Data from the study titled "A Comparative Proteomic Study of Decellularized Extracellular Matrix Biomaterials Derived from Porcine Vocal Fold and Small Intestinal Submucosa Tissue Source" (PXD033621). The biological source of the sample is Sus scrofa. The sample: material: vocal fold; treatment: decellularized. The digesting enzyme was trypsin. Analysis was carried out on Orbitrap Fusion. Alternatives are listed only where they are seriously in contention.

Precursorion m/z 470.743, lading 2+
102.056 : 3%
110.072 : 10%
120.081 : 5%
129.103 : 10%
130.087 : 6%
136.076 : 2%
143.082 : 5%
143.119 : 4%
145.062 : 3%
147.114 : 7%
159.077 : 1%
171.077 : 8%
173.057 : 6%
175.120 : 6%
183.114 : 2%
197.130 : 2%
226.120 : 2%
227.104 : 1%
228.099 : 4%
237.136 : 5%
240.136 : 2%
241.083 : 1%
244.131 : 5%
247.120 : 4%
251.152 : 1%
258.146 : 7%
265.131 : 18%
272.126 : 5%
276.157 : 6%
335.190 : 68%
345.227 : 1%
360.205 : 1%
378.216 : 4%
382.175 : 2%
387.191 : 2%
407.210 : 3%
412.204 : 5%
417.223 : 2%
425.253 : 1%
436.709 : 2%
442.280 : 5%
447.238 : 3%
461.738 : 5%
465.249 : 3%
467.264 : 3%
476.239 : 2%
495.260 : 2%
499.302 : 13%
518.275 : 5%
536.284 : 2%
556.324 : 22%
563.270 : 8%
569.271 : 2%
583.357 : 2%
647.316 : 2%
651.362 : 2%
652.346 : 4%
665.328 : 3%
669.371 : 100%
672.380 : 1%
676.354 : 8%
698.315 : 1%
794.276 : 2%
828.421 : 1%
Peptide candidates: {"(+27.99)-VHLSAEEK": "90%"}
PTMs: formylation on the N-terminus
Theoretical neutral mass: 939.4662 Da
Backbone bonds with an ion: 7 of 7
Measured neutral mass: 939.471 Da
Fragment ions:
102.056 : 3% [immonium E]
110.072 : 10% [immonium H]
120.081 : 5% [?]
129.103 : 10% [y(1)-H2O]
130.087 : 6% [y(1)-NH3]
136.076 : 2% [?]
143.082 : 5% [?]
143.119 : 4% [?]
145.062 : 3% [?]
147.114 : 7% [y(1)]
159.077 : 1% [?]
171.077 : 8% [?]
173.057 : 6% [?]
175.120 : 6% [?]
183.114 : 2% [?]
197.130 : 2% [?]
226.120 : 2% [?]
227.104 : 1% [?]
228.099 : 4% [?]
237.136 : 5% [a(2)]
240.136 : 2% [?]
241.083 : 1% [?]
244.131 : 5% [?]
247.120 : 4% [b(2)-H2O]
251.152 : 1% [?]
258.146 : 7% [y(2)-H2O]
265.131 : 18% [b(2)]
272.126 : 5% [?]
276.157 : 6% [y(2)]
335.190 : 68% [?]
345.227 : 1% [?]
360.205 : 1% [b(3)-H2O]
378.216 : 4% [b(3)]
382.175 : 2% [?]
387.191 : 2% [y(3)-H2O]
407.210 : 3% [y(7)^2+]
412.204 : 5% [?]
417.223 : 2% [?]
425.253 : 1% [?]
436.709 : 2% [?]
442.280 : 5% [?]
447.238 : 3% [b(4)-H2O]
461.738 : 5% [p-H2O^2+]
465.249 : 3% [b(4)]
467.264 : 3% [?]
476.239 : 2% [y(4)]
495.260 : 2% [?]
499.302 : 13% [?]
518.275 : 5% [b(5)-H2O]
536.284 : 2% [b(5)]
556.324 : 22% [?]
563.270 : 8% [y(5)]
569.271 : 2% [?]
583.357 : 2% [?]
647.316 : 2% [b(6)-H2O]
651.362 : 2% [?]
652.346 : 4% [?]
665.328 : 3% [b(6)]
669.371 : 100% [?]
672.380 : 1% [?]
676.354 : 8% [y(6)]
698.315 : 1% [?]
794.276 : 2% [?]
828.421 : 1% [?]